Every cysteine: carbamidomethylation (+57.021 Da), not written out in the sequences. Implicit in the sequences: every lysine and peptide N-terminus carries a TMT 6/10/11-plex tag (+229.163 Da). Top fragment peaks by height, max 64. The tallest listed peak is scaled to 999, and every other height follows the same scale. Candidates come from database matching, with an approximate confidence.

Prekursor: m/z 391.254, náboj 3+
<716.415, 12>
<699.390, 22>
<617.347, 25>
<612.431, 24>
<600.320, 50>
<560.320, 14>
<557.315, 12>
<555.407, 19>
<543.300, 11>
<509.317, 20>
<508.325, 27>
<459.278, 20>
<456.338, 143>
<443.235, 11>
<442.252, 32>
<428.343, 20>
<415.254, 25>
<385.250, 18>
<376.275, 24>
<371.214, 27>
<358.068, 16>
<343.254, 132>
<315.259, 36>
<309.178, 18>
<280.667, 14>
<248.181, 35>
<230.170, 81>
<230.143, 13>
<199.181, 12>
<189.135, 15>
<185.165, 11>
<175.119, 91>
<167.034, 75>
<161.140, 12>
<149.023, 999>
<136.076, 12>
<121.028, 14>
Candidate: LIVGTAGRR
Posterior probability: 0.99
Alternatives: none found
Mods: only the fixed ones; Elemental formula: C48[13C]4H95N16[15N]O13; Share of listed intensity explained: 39%; Bond coverage: 6 of 8; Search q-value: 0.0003; Species: Homo sapiens; Stretches of unproven order: A6-R8
Assigned peaks: b2 (456.338); b1 (343.254); y1 (175.119); cleaved tag (230.170); y6-NH3 (600.320); a1 (315.259); y4-NH3 (442.252); y3-NH3 (371.214); y8²⁺ (415.254); y6 (617.347); b4 (612.431); y7-NH3 (699.390); y4 (459.278); a2 (428.343); b3 (555.407); precursor-H2O³⁺ (385.250); y6²⁺ (309.178); y5²⁺ (280.667); y4²⁺ (230.143); y7 (716.415); y5-NH3 (543.300)

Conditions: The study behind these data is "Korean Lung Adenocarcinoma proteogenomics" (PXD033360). The biological source of the sample is Homo sapiens. Experimental condition: material: lung tissue; clinical group: never-smoker lung adenocarcinoma without EGFR or ALK alteration; extract: tryptic peptides, high-pH reversed-phase fraction, global proteome; fraction: 22. Enzyme: trypsin. Instrument = Q Exactive; fragmentation = HCD.